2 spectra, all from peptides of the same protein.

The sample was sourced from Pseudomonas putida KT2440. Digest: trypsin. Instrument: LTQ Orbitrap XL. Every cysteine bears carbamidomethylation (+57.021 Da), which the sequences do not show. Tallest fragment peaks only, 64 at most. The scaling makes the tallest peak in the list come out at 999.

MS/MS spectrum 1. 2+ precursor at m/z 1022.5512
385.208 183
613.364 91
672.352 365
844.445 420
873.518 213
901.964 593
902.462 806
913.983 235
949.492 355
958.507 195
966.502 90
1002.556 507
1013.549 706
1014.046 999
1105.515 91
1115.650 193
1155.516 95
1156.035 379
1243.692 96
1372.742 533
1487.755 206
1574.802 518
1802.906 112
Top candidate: IKDLSDEQIETLRGEVAK
P(correct): 98%
Alternatives: -
Assigned peaks:
385.208 183 unassigned
613.364 91 unassigned
672.352 365 b6
844.445 420 y15²⁺
873.518 213 y8
901.964 593 y16²⁺
902.462 806 y16²⁺ 13C
913.983 235 b16²⁺
949.492 355 b17²⁺
958.507 195 unassigned
966.502 90 unassigned
1002.556 507 y9
1013.549 706 precursor-H2O²⁺
1014.046 999 precursor-NH3²⁺
1105.515 91 unassigned
1115.650 193 y10
1155.516 95 unassigned
1156.035 379 unassigned
1243.692 96 y11
1372.742 533 y12
1487.755 206 y13
1574.802 518 y14
1802.906 112 y16

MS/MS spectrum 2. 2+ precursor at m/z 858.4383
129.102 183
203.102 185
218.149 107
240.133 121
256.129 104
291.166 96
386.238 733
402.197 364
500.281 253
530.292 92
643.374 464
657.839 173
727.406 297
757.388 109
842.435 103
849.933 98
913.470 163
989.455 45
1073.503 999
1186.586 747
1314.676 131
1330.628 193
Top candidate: TTAQKICADAGVNPAAK
P(correct): 99%
Alternatives: -
Assigned peaks:
129.102 183 y1-H2O
203.102 185 b2
218.149 107 y2
240.133 121 internal PAA
256.129 104 b3-H2O
291.166 96 unassigned
386.238 733 y4
402.197 364 b4
500.281 253 y5
530.292 92 b5
643.374 464 b6
657.839 173 y13²⁺
727.406 297 y8
757.388 109 y15²⁺
842.435 103 y9
849.933 98 precursor-NH3²⁺
913.470 163 y10
989.455 45 unassigned
1073.503 999 y11
1186.586 747 y12
1314.676 131 y13
1330.628 193 b13

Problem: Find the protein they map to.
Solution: Small ribosomal subunit protein uS13 (rpsM, Q88QL3).

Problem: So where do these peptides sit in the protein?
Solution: TTAQKICADAGVNPAAK (28-44), IKDLSDEQIETLRGEVAK (45-62).

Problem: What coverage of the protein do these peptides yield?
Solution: Covered: 35 of 118 residues = 30%.